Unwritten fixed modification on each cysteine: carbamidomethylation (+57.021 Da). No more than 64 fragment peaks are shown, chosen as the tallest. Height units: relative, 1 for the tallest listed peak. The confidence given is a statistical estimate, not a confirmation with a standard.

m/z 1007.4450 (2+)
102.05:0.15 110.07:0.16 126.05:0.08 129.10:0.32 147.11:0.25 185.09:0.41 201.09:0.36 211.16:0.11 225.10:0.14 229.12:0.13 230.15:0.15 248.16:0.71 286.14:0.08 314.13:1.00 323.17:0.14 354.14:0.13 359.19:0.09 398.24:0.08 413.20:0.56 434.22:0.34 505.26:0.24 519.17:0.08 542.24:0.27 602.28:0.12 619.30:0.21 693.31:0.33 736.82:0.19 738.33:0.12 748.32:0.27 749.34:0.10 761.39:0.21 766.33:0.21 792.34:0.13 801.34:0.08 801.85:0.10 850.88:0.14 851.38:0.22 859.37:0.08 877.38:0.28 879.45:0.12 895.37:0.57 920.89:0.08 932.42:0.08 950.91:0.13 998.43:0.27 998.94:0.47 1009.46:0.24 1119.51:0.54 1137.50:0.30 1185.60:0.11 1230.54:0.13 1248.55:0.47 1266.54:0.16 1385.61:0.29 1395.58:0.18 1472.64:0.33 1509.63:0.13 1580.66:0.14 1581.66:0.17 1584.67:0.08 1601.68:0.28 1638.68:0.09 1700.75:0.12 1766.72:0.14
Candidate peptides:
  (+42.01)-AAEVESHEIEEENAGETK, confident, 99%
Modified residues: acetylation on the N-terminus
Elemental formula: C82H128N22O37
Calculated mass: 2012.8811 Da
Protein match: Density-regulated protein (LOC116292627, A0A6P8HLK4)
Order not shown by the fragments: I9-E10, G15-E16
Annotation:
y1+	147.11
y2+	248.16
y4+	434.22
y5+	505.26
y6+	619.30
y8+	877.38
y10+	1119.51
y11+	1248.55
y12+	1385.61
y12++	693.31
y13+	1472.64
y13++	736.82
y14+	1601.68
y14++	801.34
y15+	1700.75
y15++	850.88
y17++	950.91
b2+	185.09
b3+	314.13
b4+	413.20
b5+	542.24
b7+	766.33
b8+	895.37
b10+	1137.50
b11+	1266.54
b12+	1395.58
b13+	1509.63
b14+	1580.66
b16+	1766.72
y1-H2O+	129.10
y2-H2O+	230.15
y3-H2O+	359.19
y6-NH3+	602.28
y8-H2O+	859.37
y11-H2O+	1230.54
y14-H2O++	792.34
b7-H2O+	748.32
a3+	286.14
a7+	738.33
parent-H2O++	998.43
parent-NH3++	998.94
internal AE	201.09
internal SH	225.10
internal EV	229.12
internal ESH	354.14
Imm-E	102.05
Imm-H	110.07
y14++ iso1	801.85
y15++ iso1	851.38
b14+ iso1	1581.66

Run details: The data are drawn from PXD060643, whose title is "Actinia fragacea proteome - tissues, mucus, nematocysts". Species: Actinia fragacea. SDT lysis with sonication (tissues homogenised), FASP with trypsin digestion, C18 desalting; nano-LC-MS/MS on PepMap C18 column, Q Exactive HF, positive mode, data-dependent top-15 acquisition. Experimental condition: extract: SDT buffer protein extract, trypsin digest. Proteins were subjected to digestion with trypsin. MS/MS acquired on Q Exactive HF.